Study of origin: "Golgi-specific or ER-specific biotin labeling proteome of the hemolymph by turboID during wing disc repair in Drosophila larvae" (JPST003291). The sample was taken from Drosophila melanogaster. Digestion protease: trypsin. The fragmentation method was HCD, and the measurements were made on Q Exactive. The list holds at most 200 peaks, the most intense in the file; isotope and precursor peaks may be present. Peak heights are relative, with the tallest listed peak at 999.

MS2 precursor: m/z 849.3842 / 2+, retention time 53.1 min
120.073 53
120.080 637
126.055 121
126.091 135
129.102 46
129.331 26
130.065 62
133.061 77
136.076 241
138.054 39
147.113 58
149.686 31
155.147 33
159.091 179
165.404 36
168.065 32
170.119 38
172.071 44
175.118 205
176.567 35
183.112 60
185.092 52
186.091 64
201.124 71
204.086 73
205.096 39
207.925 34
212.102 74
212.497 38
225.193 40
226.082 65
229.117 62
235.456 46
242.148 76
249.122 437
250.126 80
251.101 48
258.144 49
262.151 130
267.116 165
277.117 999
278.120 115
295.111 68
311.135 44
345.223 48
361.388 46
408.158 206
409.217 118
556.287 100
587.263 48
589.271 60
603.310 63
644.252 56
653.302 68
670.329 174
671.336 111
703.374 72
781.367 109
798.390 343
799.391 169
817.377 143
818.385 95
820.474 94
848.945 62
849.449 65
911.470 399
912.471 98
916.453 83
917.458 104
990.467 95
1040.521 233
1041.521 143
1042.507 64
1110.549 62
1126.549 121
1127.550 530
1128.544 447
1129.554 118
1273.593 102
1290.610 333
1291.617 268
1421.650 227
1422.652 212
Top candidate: FEMYSQ[+0.9840]IQNFFSR
Posterior probability: 99%
Modifications: deamidation on Q6; Molecular formula: C78H108N18O23S; Precursor mass error: -1.0 ppm; Explained intensity: 70%; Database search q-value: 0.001; Source protein: Larval serum protein 1 gamma chain (Lsp1gamma, P11997); Species: Drosophila melanogaster; Neutral mass: 1696.754 Da
Labelled peaks: [(120.080, "immonium F"), (136.076, "immonium Y"), (175.118, "y(1)"), (242.148, "IQ internal"), (249.122, "a(2)"), (250.126, "a(2) iso1"), (251.101, "YS internal"), (262.151, "y(2)"), (267.116, "MY-CO internal"), (277.117, "b(2)"), (278.120, "b(2) iso1"), (295.111, "MY internal"), (408.158, "b(3)"), (409.217, "y(3)"), (556.287, "y(4)"), (653.302, "y(5)-NH3"), (670.329, "y(5)"), (671.336, "y(5) iso1"), (781.367, "y(6)-NH3"), (798.390, "y(6)"), (799.391, "y(6) iso1"), (911.470, "y(7)"), (912.471, "y(7) iso1"), (1040.521, "y(8)"), (1041.521, "y(8) iso1"), (1127.550, "y(9)"), (1128.544, "y(9) iso1"), (1129.554, "y(9) iso2"), (1273.593, "y(10)-NH3"), (1290.610, "y(10)"), (1291.617, "y(10) iso1"), (1421.650, "y(11)"), (1422.652, "y(11) iso1")]